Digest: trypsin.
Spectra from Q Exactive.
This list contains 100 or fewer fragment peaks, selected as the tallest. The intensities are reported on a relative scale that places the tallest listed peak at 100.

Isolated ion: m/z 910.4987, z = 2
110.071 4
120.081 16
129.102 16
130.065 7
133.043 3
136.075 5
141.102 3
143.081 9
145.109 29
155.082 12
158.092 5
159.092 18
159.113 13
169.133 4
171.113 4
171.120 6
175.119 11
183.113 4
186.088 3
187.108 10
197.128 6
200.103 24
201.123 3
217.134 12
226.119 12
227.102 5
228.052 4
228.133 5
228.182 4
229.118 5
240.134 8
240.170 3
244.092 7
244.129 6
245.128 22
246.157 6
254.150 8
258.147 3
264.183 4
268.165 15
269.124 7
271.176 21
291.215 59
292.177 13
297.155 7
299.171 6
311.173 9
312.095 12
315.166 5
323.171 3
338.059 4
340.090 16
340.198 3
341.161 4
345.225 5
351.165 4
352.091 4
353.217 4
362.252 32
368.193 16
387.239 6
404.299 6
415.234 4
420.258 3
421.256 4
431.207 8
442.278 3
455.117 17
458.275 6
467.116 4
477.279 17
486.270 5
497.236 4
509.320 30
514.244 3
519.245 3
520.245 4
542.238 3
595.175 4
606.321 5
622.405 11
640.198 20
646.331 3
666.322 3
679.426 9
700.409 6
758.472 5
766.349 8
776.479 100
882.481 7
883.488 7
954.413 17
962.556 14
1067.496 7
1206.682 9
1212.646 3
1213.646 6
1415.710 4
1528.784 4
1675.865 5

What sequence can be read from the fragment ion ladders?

Charge 2+ and m/z 910.4987 put the neutral mass of the precursor at 1818.983 Da.

y ladder, starting at 19.018 for water plus a proton, read from the C-terminus:
y1 291.215: +272.197 = K(+144.10)
y2 362.252: +71.037 = A
y3 509.320: +147.068 = F
y4 622.405: +113.085 = L/I
y5 679.426: +57.021 = G
y6 776.479: +97.053 = P
y7 962.556: +186.077 = W
y9 1206.682: +244.126 = a gap (could be F + P, or L/I + M, in either order)
Whole peptide (MH+) minus the last y ion: 613.31 = residues left unassigned

b series, read from the N-terminus, beginning at a proton (1.007):
b2 143.081: +142.074 = maybe A + A
b3 200.103: +57.022 = G
b4 299.171: +99.068 = V

Joining the ladders at b 299.171 and y 1206.682: 315.14 = residues left unassigned

From these steps alone: [142.074]GV[315.14][244.126]WPGLFAK[iTRAQ4plex]. Any L could be I.

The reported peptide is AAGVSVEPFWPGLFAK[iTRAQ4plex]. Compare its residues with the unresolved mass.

AA accounts for the 142.074 gap (calc. 142.074).
SVE accounts for the 315.14 gap (calc. 315.143).
PF accounts for the 244.126 gap (calc. 244.121).
The peptide's calculated mass is 1818.979 Da.

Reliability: 0.99
Matched peaks: y6 at 776.479; y1 at 291.215; y2 at 362.252; y3 at 509.320; cleaved tag at 145.109; b3 at 200.103; a4 at 271.176; W immonium at 159.092; b5-H2O at 368.193; F immonium at 120.081; int PGL at 268.165; y7 at 962.556; int GVS-H2O at 226.119; y4 at 622.405; b2 at 143.081; y5 at 679.426; y9 at 1206.682; int PFW at 431.207; int GVS at 244.129; b4 at 299.171; int AGV at 228.133; int PGLFA at 486.270; y2-NH3 at 345.225; int AGVS at 315.166; int PGLF at 415.234; int WPG at 341.161